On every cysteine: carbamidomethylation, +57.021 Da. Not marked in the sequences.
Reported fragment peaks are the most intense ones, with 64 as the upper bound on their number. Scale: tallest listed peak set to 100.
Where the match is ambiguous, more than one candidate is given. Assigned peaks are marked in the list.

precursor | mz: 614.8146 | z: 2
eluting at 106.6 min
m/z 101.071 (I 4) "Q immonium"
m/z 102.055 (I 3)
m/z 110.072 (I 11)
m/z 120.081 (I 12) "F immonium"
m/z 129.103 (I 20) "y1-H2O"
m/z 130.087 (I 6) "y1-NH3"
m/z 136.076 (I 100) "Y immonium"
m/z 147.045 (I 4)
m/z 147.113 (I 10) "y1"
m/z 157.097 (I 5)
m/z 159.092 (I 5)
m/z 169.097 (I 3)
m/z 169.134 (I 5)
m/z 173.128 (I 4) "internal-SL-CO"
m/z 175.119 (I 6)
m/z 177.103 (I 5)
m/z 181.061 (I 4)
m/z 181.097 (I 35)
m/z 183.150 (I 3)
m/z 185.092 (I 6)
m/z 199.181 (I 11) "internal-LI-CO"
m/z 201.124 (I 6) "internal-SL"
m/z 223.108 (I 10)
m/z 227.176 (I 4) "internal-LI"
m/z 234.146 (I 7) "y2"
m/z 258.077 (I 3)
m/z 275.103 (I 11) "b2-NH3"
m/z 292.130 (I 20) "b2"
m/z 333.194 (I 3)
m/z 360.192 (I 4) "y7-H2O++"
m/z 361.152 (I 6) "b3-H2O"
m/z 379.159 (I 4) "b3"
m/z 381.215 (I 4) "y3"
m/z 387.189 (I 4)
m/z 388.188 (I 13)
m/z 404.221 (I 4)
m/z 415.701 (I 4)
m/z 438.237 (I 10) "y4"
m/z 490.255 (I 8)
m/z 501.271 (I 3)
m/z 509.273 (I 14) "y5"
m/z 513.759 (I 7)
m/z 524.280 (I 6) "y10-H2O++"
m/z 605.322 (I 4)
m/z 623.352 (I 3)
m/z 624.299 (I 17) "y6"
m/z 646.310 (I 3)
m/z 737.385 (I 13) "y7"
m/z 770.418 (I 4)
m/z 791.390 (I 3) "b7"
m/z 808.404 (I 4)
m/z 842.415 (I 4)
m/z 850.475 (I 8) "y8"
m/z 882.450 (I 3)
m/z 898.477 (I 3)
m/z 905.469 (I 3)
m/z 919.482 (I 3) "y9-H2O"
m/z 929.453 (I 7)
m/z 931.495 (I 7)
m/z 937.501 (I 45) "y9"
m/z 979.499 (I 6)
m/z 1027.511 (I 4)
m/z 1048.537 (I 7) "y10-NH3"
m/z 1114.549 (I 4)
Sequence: YQSLIDAGFSK (99%)
Modified residues: none
Molecular formula: C56H85N13O18
Monoisotopic mass: 1227.6136 Da
Explained intensity: 63%
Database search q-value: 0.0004
Species: Gallus gallus
Order taken from the database: Y1-Q2

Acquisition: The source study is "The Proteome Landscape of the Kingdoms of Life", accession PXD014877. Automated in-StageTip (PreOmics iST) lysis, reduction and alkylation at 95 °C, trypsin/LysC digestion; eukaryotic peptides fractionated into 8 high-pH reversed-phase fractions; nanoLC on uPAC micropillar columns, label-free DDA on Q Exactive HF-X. The sample: organism: Gallus gallus; fraction: high-pH fraction 7. Proteins were cut into peptides with trypsin. Precursor fragmentation: HCD.